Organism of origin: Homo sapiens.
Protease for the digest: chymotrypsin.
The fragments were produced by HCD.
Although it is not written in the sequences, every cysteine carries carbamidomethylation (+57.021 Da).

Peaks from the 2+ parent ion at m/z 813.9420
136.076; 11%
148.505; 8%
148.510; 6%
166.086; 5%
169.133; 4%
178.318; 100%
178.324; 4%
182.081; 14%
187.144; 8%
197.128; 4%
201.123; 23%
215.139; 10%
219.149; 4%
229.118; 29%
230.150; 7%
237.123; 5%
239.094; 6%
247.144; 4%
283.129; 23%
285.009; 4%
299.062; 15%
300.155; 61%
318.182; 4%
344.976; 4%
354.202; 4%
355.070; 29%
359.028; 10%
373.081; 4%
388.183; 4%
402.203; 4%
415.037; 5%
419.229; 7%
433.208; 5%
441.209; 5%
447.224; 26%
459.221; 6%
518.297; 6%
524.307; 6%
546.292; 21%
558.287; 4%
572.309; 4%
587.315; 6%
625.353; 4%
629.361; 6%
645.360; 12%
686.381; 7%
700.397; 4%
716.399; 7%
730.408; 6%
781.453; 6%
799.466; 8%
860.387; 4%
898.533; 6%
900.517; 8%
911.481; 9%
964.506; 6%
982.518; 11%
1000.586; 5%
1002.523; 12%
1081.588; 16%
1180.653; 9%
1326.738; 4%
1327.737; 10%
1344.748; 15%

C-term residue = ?
Tyrosine (Y).

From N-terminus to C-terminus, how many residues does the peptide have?
Peptide length = 15 residues.

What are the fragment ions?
{"y1 +Y": 182.081, "y2 +T": 283.129, "y4 +KL": 524.307, "y5 +T": 625.353, "y8 +SQA": 911.481, "y9 +A": 982.518, "y10 +V": 1081.588, "y11 +V": 1180.653, "b2 +DL": 229.118, "b3 +A": 300.155, "b4 +F": 447.224, "b5 +V": 546.292, "b6 +V": 645.360, "b7 +A": 716.399, "b10 +SQA": 1002.523, "b13 +TKL": 1344.748, "y9-H2O": 964.506, "b13-H2O": 1326.738, "a2": 201.123, "a4": 419.229, "a5": 518.297, "int LT-CO": 187.144, "int LT-H2O": 197.128, "int LT": 215.139, "int FV-CO": 219.149, "int TK": 230.150, "int FV": 247.144, "int AFV": 318.182, "int SQAT": 388.183, "imm(Y)": 136.076}

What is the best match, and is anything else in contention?
DLAFVVASQATKLTY, almost certain, 99%

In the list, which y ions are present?
y1, y2, y4, y5, y8, y9, y10 and y11.

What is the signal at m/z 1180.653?
At m/z 1180.653: y11, corresponding to the last 11 residues (VVASQATKLTY), charge 1+.